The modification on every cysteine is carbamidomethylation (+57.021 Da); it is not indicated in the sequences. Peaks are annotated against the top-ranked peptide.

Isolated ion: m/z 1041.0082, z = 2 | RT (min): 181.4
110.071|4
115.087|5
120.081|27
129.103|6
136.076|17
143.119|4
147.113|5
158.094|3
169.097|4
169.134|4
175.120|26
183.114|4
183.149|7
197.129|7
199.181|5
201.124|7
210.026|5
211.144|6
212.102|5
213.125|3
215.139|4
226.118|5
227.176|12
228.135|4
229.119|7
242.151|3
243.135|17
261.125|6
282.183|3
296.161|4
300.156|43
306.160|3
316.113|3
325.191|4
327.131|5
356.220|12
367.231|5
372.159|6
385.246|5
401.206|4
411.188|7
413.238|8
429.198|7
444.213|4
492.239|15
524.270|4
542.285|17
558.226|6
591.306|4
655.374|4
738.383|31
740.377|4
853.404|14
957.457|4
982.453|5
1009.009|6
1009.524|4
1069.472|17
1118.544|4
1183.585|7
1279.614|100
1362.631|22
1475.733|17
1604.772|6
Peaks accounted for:
175.12,y1
306.16,y2
492.24,y3
591.31,y4
738.38,y5
853.40,y6
982.45,y7
1069.47,y8
1279.61,y10
300.16,b3
413.24,b4
542.29,b5
655.37,b6
158.09,y1-NH3
1475.73,y12-CH4SO
1604.77,y13-CH4SO
524.27,b5-H2O
385.25,a4
1009.01,p-CH4SO++
183.11,internal LS-H2O
183.15,internal PL-CO
199.18,internal LL-CO
201.12,internal LS
211.14,internal PL
215.14,internal LE-CO
227.18,internal LL
229.12,internal DL
243.14,internal LE
261.13,internal LM(ox)
356.22,internal LLE
120.08,imm F
Candidate sequences:
- ADLLELM(ox)PLSEDFVWMR 99%
PTMs: oxidation on M7; Mass error: +0.4 ppm; Intensity explained: 70%; Species: Homo sapiens; Precursor neutral mass: 2080.002 Da; Residues whose order the peaks leave open: A1-L3, P8-L9

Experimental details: Sample source (organism): Homo sapiens. Protein cleavage by trypsin. These are HCD spectra.